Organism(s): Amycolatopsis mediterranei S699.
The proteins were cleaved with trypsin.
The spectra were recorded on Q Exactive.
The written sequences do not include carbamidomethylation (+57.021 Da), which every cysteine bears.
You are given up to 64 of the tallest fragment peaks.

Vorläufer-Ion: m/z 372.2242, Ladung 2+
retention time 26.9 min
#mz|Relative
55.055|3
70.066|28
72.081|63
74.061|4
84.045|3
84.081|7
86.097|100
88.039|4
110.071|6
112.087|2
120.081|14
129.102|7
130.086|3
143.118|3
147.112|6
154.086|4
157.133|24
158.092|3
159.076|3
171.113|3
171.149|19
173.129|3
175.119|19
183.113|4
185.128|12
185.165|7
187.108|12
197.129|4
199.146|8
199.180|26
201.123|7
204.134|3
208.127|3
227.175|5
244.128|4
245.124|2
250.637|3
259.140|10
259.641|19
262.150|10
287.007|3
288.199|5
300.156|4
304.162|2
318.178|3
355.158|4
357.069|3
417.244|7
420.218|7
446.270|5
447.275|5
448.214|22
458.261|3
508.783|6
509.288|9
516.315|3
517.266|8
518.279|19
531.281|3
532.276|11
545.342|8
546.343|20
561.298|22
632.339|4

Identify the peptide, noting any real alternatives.
1. LLPGTSR: 85%
2. another sequence or form: 15%

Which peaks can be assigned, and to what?
70.066 Imm-P | 74.061 Imm-T | 86.097 Imm-L/I | 112.087 Imm-R-NH3 | 158.092 y1-NH3 | 175.119 y1 | 199.180 a2 | 227.175 b2 | 245.124 y2-NH3 | 259.140 y5(2+) | 262.150 y2 | 420.218 y4

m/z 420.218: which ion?
You are looking at y4 at m/z 420.218, which corresponds to the last 4 residues (GTSR), charge 1+.

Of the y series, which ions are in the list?
y1, y2, y4 and y5.

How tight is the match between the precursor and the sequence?
m/z (calc) = 372.2241; error = +0.1 ppm.

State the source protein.
Dihydrolipoyl dehydrogenase (RAM_35575, A0A9R0P3G0), residues 133 to 139.